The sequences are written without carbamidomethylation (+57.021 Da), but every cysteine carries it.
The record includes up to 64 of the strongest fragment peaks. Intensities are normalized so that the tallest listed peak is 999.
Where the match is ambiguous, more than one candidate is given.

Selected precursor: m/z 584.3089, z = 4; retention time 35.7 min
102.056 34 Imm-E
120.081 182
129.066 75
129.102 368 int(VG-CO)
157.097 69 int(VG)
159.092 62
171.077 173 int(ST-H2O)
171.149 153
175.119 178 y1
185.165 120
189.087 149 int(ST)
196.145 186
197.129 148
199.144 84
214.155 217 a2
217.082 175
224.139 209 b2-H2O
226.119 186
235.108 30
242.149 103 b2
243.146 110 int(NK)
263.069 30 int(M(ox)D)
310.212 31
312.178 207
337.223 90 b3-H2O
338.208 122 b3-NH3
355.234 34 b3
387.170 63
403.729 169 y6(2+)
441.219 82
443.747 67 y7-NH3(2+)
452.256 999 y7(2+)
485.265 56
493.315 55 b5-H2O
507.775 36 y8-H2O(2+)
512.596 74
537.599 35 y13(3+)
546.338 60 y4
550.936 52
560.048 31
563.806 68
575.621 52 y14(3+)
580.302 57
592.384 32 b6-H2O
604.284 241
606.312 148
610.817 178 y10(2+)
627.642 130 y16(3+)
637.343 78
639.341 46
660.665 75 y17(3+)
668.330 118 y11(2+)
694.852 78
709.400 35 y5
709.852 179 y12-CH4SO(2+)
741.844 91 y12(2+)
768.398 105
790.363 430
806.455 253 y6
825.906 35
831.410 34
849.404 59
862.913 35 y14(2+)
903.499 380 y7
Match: QLIVGVNKM(ox)DSTEPPYSQK(me2)R
Certainty: probable
Calculated monoisotopic mass: 2333.2049 Da
Bonds covered: 13 of 19
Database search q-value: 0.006
Order not shown by the fragments: Q1-L2, G5-V6, S11-E13, S17-K19

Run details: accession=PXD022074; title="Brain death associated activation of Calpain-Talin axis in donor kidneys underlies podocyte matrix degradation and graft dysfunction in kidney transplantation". The sample is from Homo sapiens. Peptides were generated by digestion with trypsin. Acquisition instrument: Q Exactive HF.